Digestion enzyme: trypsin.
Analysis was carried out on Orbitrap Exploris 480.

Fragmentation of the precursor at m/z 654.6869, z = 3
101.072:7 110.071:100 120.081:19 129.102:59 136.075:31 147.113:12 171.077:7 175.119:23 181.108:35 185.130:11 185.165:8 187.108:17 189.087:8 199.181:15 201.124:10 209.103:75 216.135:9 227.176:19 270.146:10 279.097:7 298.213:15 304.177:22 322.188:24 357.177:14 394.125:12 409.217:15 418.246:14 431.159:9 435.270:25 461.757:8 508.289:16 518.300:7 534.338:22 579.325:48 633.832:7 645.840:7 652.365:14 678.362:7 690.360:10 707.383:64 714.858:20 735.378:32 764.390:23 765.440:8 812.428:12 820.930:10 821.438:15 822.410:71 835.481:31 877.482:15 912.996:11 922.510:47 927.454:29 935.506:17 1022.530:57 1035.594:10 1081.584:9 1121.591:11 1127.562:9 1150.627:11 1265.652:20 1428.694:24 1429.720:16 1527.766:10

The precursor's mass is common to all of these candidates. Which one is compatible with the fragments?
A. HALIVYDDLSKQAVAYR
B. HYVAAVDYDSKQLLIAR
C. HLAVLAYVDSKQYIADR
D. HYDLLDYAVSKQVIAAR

Candidate A. The b and y ions that match come to 27 for A, 2 for B, 7 for C and 2 for D.

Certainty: confident, 99%
Identified fragments:
101.072: imm. Q
110.071: imm. H
136.075: imm. Y
175.119: y1
181.108: a2
185.130: internal-AL
199.181: internal-LI-CO
201.124: internal-LS
209.103: b2
216.135: internal-SK
227.176: internal-LI
279.097: internal-YD
298.213: internal-ALI
304.177: b3-H2O
322.188: b3
394.125: internal-YDD
409.217: y3
418.246: y7^2+
435.270: b4
461.757: y8^2+
508.289: y4
518.300: y9^2+
534.338: b5
579.325: y5
690.360: y6-NH3
707.383: y6
714.858: y12^2+
764.390: y13^2+
812.428: b7
820.930: y14^2+
821.438: y14^2+ iso1
835.481: y7
877.482: y15^2+
912.996: y16^2+
922.510: y8
927.454: b8
1022.530: b9-H2O
1035.594: y9
1127.562: b10
1150.627: y10
1265.652: y11
1428.694: y12
1527.766: y13